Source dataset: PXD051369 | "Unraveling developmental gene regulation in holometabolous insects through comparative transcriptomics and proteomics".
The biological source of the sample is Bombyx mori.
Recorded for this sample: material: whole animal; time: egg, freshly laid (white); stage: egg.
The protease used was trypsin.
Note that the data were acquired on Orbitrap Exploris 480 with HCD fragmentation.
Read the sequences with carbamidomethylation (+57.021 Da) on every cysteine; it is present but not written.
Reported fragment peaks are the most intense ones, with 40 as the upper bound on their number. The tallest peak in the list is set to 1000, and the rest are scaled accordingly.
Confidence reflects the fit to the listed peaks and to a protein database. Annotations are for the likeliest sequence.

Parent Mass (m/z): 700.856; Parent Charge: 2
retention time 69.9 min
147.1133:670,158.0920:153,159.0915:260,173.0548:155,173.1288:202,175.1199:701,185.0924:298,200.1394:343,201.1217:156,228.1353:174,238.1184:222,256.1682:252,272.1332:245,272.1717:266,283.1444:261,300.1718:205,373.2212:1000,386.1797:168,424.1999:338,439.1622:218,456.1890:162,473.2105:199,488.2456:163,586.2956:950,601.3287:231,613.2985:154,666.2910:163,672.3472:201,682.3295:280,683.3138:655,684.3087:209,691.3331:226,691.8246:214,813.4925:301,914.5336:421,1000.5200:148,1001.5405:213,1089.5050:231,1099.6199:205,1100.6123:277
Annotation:
- 175.1199: y1 +R
- 373.2212: y3 +PT
- 488.2456: y4 +D
- 601.3287: y5 +L
- 813.4925: y7 +IV
- 914.5336: y8 +T
- 1099.6199: y10 +GQ
- 173.0548: b2 +DG
- 158.0920: y1-NH3
Peptide candidates: {"DGEGQTIVLDPTR": "secure"}
Formula: C58H97N17O23
Calculated mass: 1399.6943 Da
Cleavages seen: 8 of 12
Source protein: Elongation factor G, mitochondrial (A0A8R2QS57)
Protein positions: 332-344